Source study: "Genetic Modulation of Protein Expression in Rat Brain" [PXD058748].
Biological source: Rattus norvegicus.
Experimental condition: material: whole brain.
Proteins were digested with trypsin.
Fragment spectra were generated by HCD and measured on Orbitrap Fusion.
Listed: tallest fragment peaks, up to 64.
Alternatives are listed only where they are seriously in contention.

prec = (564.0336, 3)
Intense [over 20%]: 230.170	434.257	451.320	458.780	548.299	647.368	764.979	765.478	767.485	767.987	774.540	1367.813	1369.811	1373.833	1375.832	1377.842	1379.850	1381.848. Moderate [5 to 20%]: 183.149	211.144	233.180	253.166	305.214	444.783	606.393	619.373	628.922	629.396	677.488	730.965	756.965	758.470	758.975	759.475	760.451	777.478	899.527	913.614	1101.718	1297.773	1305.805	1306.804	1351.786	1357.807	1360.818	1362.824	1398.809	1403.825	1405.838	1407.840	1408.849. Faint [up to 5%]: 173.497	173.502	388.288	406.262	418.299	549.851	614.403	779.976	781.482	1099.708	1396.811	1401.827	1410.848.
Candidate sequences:
  [TMTpro]-ENVIRPILK[TMTpro], probability 0.99
Matched intensity: 24%
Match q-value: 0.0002
Observed mass: 1689.079 Da
Matched peaks: whole tag (305.214) | a1 (406.262) | b1 (434.257) | y1 (451.320) | b5²⁺ (458.780) | b2 (548.299) | a3 (619.373) | y8²⁺ (628.922) | b3 (647.368) | y3 (677.488) | b4 (760.451) | y4 (774.540) | b5-NH3 (899.527) | y5-NH3 (913.614)